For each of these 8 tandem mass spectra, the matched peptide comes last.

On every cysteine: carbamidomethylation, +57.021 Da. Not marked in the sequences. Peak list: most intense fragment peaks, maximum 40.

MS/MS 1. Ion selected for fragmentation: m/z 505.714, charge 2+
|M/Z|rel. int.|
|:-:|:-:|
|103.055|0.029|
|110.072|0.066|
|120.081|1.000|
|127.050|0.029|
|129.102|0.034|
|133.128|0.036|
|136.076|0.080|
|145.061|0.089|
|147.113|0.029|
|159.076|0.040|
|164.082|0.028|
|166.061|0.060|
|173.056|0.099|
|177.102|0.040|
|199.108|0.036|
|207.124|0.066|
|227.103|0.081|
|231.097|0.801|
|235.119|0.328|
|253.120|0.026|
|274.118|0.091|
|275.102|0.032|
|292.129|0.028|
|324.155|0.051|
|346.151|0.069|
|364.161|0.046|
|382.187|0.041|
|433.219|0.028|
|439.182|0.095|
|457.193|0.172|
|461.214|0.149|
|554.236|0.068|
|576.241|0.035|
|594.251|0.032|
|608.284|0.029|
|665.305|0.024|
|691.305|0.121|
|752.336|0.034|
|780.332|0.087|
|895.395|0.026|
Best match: N[Deamidated]GFPHPEPD
Certainty: 99%
Modifications: deamidation on N1 | Molecular formula: C45H59N11O16 | Source protein: Nucleolar RNA helicase 2 (DDX21, Q9NR30)
Fragment annotation:
- 110.072: immonium H
- 120.081: immonium F
- 145.061: a2
- 173.056: b2
- 199.108: int PE-CO
- 207.124: int PH-CO
- 227.103: int PE
- 231.097: y2
- 235.119: int PH
- 292.129: a3
- 324.155: int PEP
- 346.151: int HPE-H2O
- 364.161: int HPE
- 382.187: int FPH
- 439.182: y4-H2O
- 457.193: y4
- 461.214: int PHPE
- 554.236: b5
- 576.241: y5-H2O
- 594.251: y5
- 691.305: y6
- 752.336: a7
- 780.332: b7
- 895.395: y8

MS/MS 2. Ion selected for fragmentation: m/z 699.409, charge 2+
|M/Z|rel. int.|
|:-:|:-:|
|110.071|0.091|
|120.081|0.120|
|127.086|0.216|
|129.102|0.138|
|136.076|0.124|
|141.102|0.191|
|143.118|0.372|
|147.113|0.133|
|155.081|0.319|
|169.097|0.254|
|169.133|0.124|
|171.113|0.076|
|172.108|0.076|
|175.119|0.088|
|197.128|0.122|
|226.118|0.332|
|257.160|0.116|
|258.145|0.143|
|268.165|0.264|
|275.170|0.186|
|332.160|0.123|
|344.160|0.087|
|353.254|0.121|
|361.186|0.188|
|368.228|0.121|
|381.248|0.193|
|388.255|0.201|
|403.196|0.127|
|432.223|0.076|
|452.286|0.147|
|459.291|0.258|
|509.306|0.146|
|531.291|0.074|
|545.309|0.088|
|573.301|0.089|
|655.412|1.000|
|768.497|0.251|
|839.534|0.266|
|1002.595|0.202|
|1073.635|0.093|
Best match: GIGPAYAIPVALQK
Certainty: 99%
Modifications: none | Molecular formula: C66H108N16O17 | Source protein: 3-ketoacyl-CoA thiolase, peroxisomal (ACAA1, P09110)
Fragment annotation:
- 127.086: int GP-CO
- 129.102: y1-H2O
- 136.076: immonium Y
- 141.102: int PA-CO
- 143.118: a2
- 147.113: y1
- 155.081: int GP
- 169.097: int PA
- 169.133: int PV-CO
- 171.113: b2
- 197.128: int PV
- 226.118: int GPA
- 257.160: y2-H2O
- 258.145: y2-NH3
- 268.165: int IGP
- 275.170: y2
- 332.160: int PAY
- 381.248: int AIPV
- 388.255: y3
- 403.196: int PAYA
- 459.291: y4
- 509.306: int PVALQ
- 655.412: y6
- 768.497: y7
- 839.534: y8
- 1002.595: y9
- 1073.635: y10

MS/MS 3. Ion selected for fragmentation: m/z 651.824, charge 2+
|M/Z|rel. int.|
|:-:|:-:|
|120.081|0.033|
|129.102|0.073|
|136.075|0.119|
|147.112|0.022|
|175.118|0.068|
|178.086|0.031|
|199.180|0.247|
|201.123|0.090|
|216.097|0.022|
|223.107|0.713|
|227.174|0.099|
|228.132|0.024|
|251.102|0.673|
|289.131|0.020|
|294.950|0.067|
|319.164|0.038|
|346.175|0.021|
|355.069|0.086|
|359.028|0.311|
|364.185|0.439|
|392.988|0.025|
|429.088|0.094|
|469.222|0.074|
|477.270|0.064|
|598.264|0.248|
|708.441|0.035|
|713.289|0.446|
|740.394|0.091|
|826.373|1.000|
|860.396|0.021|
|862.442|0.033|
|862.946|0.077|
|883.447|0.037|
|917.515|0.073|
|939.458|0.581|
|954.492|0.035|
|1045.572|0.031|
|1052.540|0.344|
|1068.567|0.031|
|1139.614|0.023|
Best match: SYLILDEYMR
Certainty: 99%
Modifications: none | Molecular formula: C59H91N13O18S | Source protein: S-adenosylmethionine-dependent nucleotide dehydratase RSAD2 (RSAD2, Q8WXG1)
Fragment annotation:
- 136.075: immonium Y
- 175.118: y1
- 199.180: int LI-CO
- 223.107: a2
- 227.174: int LI
- 251.102: b2
- 289.131: y2-NH3
- 346.175: b3-H2O
- 364.185: b3
- 469.222: y3
- 477.270: b4
- 598.264: y4
- 713.289: y5
- 826.373: y6
- 939.458: y7
- 1052.540: y8

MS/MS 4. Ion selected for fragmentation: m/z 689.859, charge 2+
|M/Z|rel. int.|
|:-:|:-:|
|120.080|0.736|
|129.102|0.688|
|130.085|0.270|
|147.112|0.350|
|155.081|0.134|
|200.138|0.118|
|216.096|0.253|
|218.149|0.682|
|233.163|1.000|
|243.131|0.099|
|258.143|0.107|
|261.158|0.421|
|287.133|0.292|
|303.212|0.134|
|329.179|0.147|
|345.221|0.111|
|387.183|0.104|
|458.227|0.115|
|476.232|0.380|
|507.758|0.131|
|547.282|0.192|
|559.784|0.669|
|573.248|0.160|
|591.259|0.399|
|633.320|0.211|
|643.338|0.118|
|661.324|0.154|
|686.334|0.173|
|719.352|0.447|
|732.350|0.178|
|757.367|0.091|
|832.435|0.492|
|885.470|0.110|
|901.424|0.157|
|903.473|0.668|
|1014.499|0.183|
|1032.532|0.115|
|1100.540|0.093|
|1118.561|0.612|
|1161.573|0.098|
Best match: LFSQALKDEEAK
Certainty: 99%
Modifications: none | Molecular formula: C61H99N15O21 | Source protein: Coiled-coil domain-containing protein 89 (CCDC89, Q8N998)
Fragment annotation:
- 120.080: immonium F
- 129.102: y1-H2O
- 130.085: y1-NH3
- 147.112: y1
- 200.138: y2-H2O
- 216.096: int SQ
- 218.149: y2
- 233.163: a2
- 261.158: b2
- 287.133: int SQA
- 329.179: y3-H2O
- 476.232: y4
- 507.758: b9-H2O++
- 547.282: b5
- 559.784: y10++
- 573.248: y5-H2O
- 591.259: y5
- 633.320: y11++
- 643.338: b6-NH3
- 719.352: y6
- 832.435: y7
- 885.470: b8-H2O
- 903.473: y8
- 1014.499: y9-NH3
- 1032.532: b9
- 1118.561: y10
- 1161.573: b10

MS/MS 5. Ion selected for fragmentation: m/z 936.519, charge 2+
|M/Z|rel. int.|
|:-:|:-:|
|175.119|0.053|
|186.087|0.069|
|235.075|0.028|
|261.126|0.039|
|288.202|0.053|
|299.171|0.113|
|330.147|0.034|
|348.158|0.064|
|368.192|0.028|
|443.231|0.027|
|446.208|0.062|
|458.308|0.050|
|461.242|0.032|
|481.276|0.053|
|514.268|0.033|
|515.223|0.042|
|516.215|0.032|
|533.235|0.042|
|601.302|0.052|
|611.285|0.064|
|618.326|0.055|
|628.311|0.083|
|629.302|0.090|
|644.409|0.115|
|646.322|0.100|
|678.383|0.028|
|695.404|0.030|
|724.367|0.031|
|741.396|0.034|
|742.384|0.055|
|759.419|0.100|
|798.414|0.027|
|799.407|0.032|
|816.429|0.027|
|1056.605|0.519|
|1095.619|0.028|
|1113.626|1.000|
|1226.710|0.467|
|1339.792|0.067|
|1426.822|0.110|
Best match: ANLM[Oxidation]SLLGPSIDSVAVLR
Certainty: 99%
Modifications: oxidation on M4 | Molecular formula: C81H142N22O26S | Source protein: DNA-directed RNA polymerase III subunit RPC5 (POLR3E, Q9NVU0)
Fragment annotation:
- 175.119: y1
- 186.087: b2
- 235.075: int M[Oxidation]S
- 261.126: int LM[Oxidation]
- 288.202: y2
- 299.171: b3
- 330.147: int LM[Oxidation]S-H2O
- 348.158: int LM[Oxidation]S
- 446.208: b4
- 458.308: y4
- 461.242: int LM[Oxidation]SL
- 515.223: b5-H2O
- 516.215: b5-NH3
- 533.235: b5
- 618.326: a6
- 628.311: b6-H2O
- 629.302: b6-NH3
- 644.409: y6
- 646.322: b6
- 695.404: b7-CH4SO
- 741.396: b7-H2O
- 742.384: b7-NH3
- 798.414: b8-H2O
- 799.407: b8-NH3
- 816.429: b8
- 1056.605: y10
- 1095.619: y11-H2O
- 1113.626: y11
- 1226.710: y12
- 1339.792: y13
- 1426.822: y14

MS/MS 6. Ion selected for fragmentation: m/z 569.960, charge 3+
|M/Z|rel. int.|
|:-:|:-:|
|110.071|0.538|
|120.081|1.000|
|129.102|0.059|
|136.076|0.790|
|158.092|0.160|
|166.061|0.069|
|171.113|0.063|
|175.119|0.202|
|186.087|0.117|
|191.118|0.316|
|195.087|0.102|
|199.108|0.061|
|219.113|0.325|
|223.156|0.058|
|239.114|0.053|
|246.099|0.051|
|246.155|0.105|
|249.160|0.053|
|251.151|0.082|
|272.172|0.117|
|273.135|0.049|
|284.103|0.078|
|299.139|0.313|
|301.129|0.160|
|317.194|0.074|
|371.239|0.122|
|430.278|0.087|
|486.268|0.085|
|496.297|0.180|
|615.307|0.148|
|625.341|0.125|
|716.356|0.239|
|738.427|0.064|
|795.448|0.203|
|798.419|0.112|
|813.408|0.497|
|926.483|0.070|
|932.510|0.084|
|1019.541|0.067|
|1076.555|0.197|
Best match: FAIYHGSHGLEHIAR
Certainty: 99%
Modifications: none | Molecular formula: C78H114N24O20 | Source protein: Glycine dehydrogenase (decarboxylating), mitochondrial (GLDC, P23378)
Fragment annotation:
- 110.071: immonium H
- 120.081: immonium F
- 136.076: immonium Y
- 158.092: y1-NH3
- 171.113: int GL
- 175.119: y1
- 191.118: a2
- 195.087: int HG
- 219.113: b2
- 223.156: int HI-CO
- 246.155: y2
- 251.151: int HI
- 273.135: int YH-CO
- 301.129: int YH
- 496.297: y4
- 625.341: y5
- 738.427: y6
- 795.448: y7
- 932.510: y8
- 1019.541: y9
- 1076.555: y10

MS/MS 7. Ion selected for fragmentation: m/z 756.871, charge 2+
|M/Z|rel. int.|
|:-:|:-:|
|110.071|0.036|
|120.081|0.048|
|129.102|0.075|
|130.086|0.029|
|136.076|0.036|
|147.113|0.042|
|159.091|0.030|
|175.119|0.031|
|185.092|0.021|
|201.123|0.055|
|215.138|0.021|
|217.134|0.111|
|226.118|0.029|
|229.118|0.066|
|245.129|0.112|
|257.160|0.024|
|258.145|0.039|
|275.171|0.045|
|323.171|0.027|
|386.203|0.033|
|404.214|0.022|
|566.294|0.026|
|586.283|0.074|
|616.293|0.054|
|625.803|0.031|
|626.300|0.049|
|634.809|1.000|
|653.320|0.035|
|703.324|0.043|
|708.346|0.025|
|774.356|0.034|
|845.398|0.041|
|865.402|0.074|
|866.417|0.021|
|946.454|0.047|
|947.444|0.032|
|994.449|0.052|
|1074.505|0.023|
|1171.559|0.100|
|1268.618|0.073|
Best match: PFPPQTAASPDEQK
Certainty: 99%
Modifications: none | Molecular formula: C67H101N17O23 | Source protein: DNA-directed RNA polymerase III subunit RPC5 (POLR3E, Q9NVU0)
Fragment annotation:
- 120.081: immonium F
- 129.102: y1-H2O
- 130.086: y1-NH3
- 147.113: y1
- 185.092: int SP
- 217.134: a2
- 226.118: int PQ
- 245.129: b2
- 257.160: y2-H2O
- 258.145: y2-NH3
- 275.171: y2
- 323.171: int PPQ
- 386.203: y3-H2O
- 404.214: y3
- 566.294: int PPQTAA
- 586.283: y11++
- 616.293: y5
- 625.803: y12-H2O++
- 626.300: y12-NH3++
- 634.809: y12++
- 703.324: y6
- 708.346: y13++
- 774.356: y7
- 845.398: y8
- 946.454: y9
- 1074.505: y10
- 1171.559: y11
- 1268.618: y12

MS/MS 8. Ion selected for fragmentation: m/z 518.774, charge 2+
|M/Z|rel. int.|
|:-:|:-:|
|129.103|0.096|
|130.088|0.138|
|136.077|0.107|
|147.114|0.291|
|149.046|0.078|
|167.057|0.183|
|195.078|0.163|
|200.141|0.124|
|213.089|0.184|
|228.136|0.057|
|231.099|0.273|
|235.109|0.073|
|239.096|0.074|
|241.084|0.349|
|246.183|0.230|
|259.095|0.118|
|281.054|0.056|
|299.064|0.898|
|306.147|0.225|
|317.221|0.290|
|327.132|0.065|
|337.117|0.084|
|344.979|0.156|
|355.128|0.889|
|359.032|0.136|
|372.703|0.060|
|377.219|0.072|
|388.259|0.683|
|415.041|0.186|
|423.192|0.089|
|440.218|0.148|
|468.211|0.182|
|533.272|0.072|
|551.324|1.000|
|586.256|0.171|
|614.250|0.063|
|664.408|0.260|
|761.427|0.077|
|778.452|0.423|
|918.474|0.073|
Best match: EENLYAAVK
Certainty: 99%
Modifications: none | Molecular formula: C46H73N11O16
Fragment annotation:
- 129.103: y1-H2O
- 130.088: y1-NH3
- 136.077: immonium Y
- 147.114: y1
- 200.141: int NL-CO
- 228.136: int NL
- 231.099: a2
- 235.109: int YA
- 241.084: b2-H2O
- 246.183: y2
- 259.095: b2
- 306.147: int YAA
- 317.221: y3
- 355.128: b3-H2O
- 388.259: y4
- 468.211: b4-H2O
- 551.324: y5
- 664.408: y6
- 761.427: y7-NH3
- 778.452: y7

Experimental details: Organism(s): Homo sapiens. Fragmented by HCD.